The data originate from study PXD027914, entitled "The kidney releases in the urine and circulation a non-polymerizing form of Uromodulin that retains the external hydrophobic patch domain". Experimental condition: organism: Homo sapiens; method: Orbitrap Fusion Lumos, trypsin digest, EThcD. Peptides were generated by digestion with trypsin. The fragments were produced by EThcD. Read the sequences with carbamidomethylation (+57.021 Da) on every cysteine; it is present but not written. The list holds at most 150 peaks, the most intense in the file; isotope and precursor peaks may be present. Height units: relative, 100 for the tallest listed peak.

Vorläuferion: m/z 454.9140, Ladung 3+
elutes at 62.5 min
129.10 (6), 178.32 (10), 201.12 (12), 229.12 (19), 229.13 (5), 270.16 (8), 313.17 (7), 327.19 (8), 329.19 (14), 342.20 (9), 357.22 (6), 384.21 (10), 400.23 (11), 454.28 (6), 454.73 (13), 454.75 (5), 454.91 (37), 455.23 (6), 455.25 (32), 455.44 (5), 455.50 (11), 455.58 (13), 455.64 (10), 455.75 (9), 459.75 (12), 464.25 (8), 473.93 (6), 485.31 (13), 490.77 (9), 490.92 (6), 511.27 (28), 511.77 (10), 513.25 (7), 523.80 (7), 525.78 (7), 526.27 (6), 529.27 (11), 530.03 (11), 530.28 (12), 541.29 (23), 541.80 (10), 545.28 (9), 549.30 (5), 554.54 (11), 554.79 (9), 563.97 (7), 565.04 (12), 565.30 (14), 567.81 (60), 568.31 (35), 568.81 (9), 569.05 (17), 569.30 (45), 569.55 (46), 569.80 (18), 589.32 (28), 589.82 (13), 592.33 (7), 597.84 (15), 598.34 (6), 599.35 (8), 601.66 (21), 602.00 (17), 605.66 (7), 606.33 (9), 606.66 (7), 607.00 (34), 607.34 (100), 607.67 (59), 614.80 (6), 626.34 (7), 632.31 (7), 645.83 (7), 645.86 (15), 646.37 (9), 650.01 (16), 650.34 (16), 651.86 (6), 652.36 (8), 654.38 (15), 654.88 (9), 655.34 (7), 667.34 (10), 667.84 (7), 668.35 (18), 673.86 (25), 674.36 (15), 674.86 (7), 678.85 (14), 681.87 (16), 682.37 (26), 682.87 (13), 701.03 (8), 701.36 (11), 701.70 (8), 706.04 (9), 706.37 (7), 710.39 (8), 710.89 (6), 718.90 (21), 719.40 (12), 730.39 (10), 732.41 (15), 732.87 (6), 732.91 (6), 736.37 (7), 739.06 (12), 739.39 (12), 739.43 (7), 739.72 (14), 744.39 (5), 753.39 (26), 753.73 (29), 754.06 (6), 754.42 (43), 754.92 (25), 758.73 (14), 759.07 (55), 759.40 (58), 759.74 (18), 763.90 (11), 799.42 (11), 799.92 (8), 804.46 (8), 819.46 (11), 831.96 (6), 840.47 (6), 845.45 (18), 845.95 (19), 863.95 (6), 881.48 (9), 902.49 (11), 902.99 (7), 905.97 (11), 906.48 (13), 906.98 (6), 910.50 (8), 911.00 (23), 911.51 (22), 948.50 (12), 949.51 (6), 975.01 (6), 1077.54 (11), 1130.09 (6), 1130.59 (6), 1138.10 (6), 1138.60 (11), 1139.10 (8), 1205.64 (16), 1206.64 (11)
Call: DLLLPYSEEKR (prob. 99%)
Chemical formula: C61H99N15O20 | Monoisotopic mass: 1361.7191 Da | Share of listed intensity explained: 19% | Bond coverage: 7 of 10 | Neutral mass: 1361.720 Da | Stretches of unproven order: D1-L2, L4-Y6
Ion assignments: 201.12 is a2, 229.12 is b2, 342.20 is b3, 454.91 is p^3, 455.25 is p^3+i, 455.58 is p^3+2i, 511.27 is y8^2, 511.77 is y8^2+i, 545.28 is z4, 567.81 is y9^2, 568.31 is y9^2+i, 568.81 is y9^2+2i, 632.31 is z5, 681.87 is p^2, 682.37 is p^2+i, 682.87 is p^2+2i, 819.46 is c7, 948.50 is c8, 949.51 is c8+i, 1077.54 is c9, 1205.64 is c10, 1206.64 is c10+i